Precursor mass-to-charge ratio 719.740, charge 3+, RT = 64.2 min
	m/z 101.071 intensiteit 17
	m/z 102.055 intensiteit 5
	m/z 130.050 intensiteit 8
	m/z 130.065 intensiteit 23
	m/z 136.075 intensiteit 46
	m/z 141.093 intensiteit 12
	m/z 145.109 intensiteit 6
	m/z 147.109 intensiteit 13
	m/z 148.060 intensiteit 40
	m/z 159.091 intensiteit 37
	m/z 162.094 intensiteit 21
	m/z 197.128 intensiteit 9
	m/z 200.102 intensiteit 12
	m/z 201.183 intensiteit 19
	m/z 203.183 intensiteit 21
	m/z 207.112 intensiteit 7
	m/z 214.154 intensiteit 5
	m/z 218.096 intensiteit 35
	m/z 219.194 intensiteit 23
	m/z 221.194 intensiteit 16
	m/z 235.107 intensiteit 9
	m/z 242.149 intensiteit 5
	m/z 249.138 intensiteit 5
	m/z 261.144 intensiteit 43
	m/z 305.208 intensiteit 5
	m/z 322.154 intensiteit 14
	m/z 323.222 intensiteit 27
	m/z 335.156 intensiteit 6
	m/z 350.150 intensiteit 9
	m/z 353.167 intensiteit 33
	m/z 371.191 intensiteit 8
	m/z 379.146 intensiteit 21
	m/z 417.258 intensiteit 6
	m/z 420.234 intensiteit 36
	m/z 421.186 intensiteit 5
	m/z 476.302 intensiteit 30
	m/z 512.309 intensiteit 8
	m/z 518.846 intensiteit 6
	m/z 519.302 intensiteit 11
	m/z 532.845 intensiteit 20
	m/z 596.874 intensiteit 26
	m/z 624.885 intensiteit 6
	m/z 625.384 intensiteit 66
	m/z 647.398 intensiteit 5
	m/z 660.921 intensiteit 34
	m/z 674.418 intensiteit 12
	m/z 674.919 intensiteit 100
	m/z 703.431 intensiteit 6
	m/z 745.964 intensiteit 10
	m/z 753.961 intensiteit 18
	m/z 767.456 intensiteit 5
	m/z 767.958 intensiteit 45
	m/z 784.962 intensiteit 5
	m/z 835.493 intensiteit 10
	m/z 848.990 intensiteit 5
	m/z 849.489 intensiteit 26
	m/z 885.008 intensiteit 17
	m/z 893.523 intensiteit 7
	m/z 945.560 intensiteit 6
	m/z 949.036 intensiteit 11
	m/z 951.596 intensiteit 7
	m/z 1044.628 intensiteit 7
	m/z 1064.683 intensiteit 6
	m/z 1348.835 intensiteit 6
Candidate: [iTRAQ8plex]-DVK[iTRAQ8plex]IQGVWYAQLE [very strong]
PTMs: an iTRAQ 8-plex tag on the N-terminus and an iTRAQ 8-plex tag on K3; Chemical formula: C86[13C]14H157N23[15N]2O27; Calculated mass: 2156.2091 Da; Backbone bonds with an ion: 12 of 12; Precursor neutral mass: 2156.198 Da; Specificity: one end was not made by the enzyme; Residues the ladder does not order: none
Marked peaks: y1 = 148.060, y2 = 261.144, b1 = 420.234, b2 = 519.302, b3 = 951.596, b3 2+ = 476.302, b4 = 1064.683, b4 2+ = 532.845, b5 2+ = 596.874, b6 2+ = 625.384, b7 = 1348.835, b7 2+ = 674.919, b8 2+ = 767.958, b9 2+ = 849.489, b10 2+ = 885.008, b11 2+ = 949.036, y1-H2O = 130.050, y3-H2O = 371.191, int AQ = 200.102, int YA-CO = 207.112, int IQ-CO = 214.154, int YA = 235.107, int IQ = 242.149, int WY-CO = 322.154, int WY = 350.150, int WYA = 421.186, imm(Q) = 101.071, imm(E) = 102.055, imm(Y) = 136.075, imm(W) = 159.091, whole tag = 305.208

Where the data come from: The biological source of the sample is Triticum aestivum. Sample conditions: strain: near-isogenic line pair qDSI.4B.1-8; material: flag leaf; time: 7 days after anthesis; fraction: 8. Proteolysis: trypsin. Source instrument: Q Exactive HF.